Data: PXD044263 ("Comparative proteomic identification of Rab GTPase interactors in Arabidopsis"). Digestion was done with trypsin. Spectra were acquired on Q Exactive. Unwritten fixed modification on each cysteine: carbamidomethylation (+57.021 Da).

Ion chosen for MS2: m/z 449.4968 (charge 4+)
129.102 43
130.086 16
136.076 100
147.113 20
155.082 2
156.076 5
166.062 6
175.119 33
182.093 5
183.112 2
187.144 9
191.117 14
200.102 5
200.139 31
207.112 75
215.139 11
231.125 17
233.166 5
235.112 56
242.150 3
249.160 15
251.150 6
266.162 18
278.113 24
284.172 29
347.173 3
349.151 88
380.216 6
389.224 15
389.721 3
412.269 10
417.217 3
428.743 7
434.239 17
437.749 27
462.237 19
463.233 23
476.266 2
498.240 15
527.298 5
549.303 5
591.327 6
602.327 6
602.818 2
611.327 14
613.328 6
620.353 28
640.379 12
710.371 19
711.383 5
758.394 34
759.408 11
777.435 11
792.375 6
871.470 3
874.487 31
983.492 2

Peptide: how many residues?
15 residues in total.

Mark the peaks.
y1 at 147.113; y2 at 284.172; y3 at 412.269; y4 at 527.298; y5 at 640.379; y6 at 777.435; y6 2+ at 389.224; y7 at 874.487; y7 2+ at 437.749; b2 at 235.112; b3 at 349.151; b4 at 462.237; y1-H2O at 129.102; y1-NH3 at 130.086; y2-H2O at 266.162; y6-H2O 2+ at 380.216; y7-H2O 2+ at 428.743; y10-NH3 2+ at 602.327; a2 at 207.112; a4 at 434.239; internal QA at 200.102; internal LQ at 242.150; internal HL at 251.150; internal YN at 278.113; internal QAF at 347.173; internal PHLD at 463.233; internal PHLDK at 591.327; Y immonium at 136.076

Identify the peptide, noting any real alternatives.
AYNILQAFPHLDKHK
Match confidence: 0.99
Lower-ranked matches: none found